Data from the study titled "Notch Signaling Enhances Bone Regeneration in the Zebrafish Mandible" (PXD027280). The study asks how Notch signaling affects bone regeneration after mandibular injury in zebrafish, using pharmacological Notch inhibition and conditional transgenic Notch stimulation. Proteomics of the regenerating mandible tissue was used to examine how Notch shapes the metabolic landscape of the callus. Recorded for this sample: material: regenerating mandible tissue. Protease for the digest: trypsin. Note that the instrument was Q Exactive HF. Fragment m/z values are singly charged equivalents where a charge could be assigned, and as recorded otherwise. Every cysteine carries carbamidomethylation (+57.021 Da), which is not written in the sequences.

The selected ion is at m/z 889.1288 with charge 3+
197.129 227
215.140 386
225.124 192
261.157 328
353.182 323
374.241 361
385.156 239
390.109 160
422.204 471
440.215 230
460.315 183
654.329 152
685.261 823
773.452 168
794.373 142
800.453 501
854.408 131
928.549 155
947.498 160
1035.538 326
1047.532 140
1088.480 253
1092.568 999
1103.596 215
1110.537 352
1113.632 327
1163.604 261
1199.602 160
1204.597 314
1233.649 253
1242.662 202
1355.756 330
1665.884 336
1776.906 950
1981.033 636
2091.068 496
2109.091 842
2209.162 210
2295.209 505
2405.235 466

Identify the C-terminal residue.
K = lysine.

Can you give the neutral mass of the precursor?
2664.365 Da; that is (m/z − 1.00728) times 3.

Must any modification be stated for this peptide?
No reportable modification.

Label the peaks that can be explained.
y4+ = 460.315; y7+ = 800.453; y8+ = 928.549; y10+ = 1113.632; y11+ = 1242.662; y12+ = 1355.756; y14+ = 1665.884; y16++ = 947.498; y17+ = 1981.033; y18+ = 2109.091; y20+ = 2295.209; b18+ = 2091.068; y21-H2O+ = 2405.235; b2-H2O+ = 225.124; b3-H2O+ = 353.182; b4-H2O+ = 440.215; a2+ = 215.140

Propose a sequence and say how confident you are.
EIQSVQSDIYFLEGQKPQDTIVK
Posterior probability: 0.99

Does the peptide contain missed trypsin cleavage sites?
No missed sites.

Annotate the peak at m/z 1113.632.
Assignment for m/z 1113.632: y10+, i.e. the last 10 residues (GQKPQDTIVK), charge 1+.